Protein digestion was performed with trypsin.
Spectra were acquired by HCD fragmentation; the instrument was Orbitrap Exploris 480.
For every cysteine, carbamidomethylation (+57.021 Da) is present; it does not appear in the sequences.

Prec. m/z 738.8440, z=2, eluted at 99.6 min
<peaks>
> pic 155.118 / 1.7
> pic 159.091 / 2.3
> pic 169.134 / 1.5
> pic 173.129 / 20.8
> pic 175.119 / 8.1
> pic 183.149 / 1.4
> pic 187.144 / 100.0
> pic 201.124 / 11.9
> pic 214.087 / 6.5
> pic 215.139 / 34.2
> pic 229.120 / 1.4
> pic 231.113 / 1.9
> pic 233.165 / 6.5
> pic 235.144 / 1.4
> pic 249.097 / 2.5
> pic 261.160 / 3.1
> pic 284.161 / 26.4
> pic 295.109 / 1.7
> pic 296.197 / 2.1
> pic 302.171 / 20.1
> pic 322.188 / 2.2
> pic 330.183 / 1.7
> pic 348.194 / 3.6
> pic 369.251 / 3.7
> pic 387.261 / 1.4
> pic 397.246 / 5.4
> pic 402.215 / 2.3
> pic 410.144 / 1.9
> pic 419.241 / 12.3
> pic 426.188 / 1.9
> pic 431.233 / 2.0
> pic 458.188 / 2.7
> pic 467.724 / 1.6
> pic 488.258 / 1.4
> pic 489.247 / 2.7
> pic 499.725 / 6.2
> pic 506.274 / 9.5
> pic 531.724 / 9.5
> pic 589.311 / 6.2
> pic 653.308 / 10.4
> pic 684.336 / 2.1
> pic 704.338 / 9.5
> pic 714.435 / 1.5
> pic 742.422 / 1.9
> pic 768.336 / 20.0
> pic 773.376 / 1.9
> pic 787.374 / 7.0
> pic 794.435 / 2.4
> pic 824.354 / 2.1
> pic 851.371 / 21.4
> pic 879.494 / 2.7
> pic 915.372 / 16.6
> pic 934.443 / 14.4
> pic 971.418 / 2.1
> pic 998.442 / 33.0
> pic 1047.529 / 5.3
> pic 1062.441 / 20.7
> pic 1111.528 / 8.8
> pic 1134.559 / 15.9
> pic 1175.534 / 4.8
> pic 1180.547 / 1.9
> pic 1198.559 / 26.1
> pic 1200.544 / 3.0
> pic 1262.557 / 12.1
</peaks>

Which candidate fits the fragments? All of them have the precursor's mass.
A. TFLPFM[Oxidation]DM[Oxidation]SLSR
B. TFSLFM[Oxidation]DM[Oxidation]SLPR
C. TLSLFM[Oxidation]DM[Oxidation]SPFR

C.

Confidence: near certain
Assigned peaks:
187.144: a2
215.139: b2
998.442: y8-CH4SO
284.161: b3-H2O
1198.559: y10-CH4SO
851.371: y7-CH4SO
173.129: internal LS-CO
1062.441: y8
302.171: b3
768.336: y6
915.372: y7
419.241: y3
1262.557: y10
201.124: internal LS
653.308: y5
531.724: y8²⁺
704.338: y6-CH4SO
506.274: y4
1111.528: y9-CH4SO
175.119: y1
233.165: internal LF-CO
589.311: y5-CH4SO
499.725: y8-CH4SO²⁺
397.246: b4-H2O
1175.534: y9
348.194: internal SLF
261.160: internal LF
458.188: y7²⁺
489.247: y4-NH3
402.215: y3-NH3
322.188: y2
971.418: b8
426.188: y7-CH4SO²⁺
330.183: internal SLF-H2O
295.109: internal FM[Oxidation]
488.258: y4-H2O